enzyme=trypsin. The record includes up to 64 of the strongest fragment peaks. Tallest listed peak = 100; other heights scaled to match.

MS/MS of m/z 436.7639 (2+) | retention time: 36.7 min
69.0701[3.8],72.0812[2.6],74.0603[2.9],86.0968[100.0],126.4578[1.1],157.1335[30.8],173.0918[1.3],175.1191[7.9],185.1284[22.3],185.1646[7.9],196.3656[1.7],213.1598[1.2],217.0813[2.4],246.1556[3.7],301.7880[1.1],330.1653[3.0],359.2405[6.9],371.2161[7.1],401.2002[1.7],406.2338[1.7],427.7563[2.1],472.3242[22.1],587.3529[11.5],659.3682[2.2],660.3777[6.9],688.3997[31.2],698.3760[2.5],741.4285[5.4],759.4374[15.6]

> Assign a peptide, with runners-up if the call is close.
IATDLLAR, probability 99%

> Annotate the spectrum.
74.0603: imm T, 86.0968: imm L/I, 157.1335: a2, 173.0918: int. AT, 175.1191: y1, 185.1284: b2, 217.0813: int. TD, 246.1556: y2, 330.1653: int. TDL, 359.2405: y3, 371.2161: y7-H2O++, 401.2002: b4, 427.7563: precursor-H2O++, 472.3242: y4, 587.3529: y5, 688.3997: y6, 741.4285: y7-H2O, 759.4374: y7

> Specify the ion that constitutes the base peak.
m/z 86.0968 is identified as imm L/I, representing the immonium ion of leucine or isoleucine.

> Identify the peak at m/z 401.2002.
For m/z 401.2002, the assignment is b4: the first 4 residues (IATD), charge 1+.